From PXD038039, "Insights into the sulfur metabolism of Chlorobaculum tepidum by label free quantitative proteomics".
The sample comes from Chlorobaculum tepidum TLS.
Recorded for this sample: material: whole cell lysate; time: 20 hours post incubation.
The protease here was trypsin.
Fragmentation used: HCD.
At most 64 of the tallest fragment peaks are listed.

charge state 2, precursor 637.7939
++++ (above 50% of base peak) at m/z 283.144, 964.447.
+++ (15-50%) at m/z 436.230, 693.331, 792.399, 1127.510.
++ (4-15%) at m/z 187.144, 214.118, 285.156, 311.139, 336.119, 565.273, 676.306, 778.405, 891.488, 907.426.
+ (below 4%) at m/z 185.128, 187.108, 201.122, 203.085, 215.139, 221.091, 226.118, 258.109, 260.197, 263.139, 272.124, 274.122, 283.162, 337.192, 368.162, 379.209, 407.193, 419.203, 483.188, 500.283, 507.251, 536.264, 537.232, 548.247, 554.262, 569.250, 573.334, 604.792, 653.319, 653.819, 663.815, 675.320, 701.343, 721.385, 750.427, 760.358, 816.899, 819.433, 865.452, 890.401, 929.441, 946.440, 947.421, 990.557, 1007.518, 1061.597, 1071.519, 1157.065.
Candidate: FYGDVQEGGFR
Confidence: almost certain, 99%
PTMs: none; Precursor mass error: +0.4 ppm; Explained intensity: 60%; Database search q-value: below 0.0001; Protein match: Photosystem P840 reaction center iron-sulfur protein (pscB, Q8KAY1); Residues: 161-171; Precursor neutral mass: 1273.573 Da; Order not shown by the fragments: G9-R11
Peak labels:
  964.447 y9+
  792.399 y7+
  693.331 y6+
  436.230 y4+
  1127.510 y10+
  565.273 y5+
  907.426 y8+
  336.119 int YGD
  311.139 b2+
  676.306 y6-NH3+
  947.421 y9-NH3+
  675.320 y6-H2O+
  483.188 b4+
  419.203 y4-NH3+
  946.440 y9-H2O+
  272.124 int GDV
  368.162 b3+
  379.209 y3+
  258.109 int QE
  221.091 int YG
  890.401 y8-NH3+
  548.247 y5-NH3+
Probably co-isolated: VNAVLGSSITASR [z=2] - b2+ 214.118, b3+ 285.156, y7+ 721.385, y8+ 778.405, y9+ 891.488, y10+ 990.557, y11+ 1061.597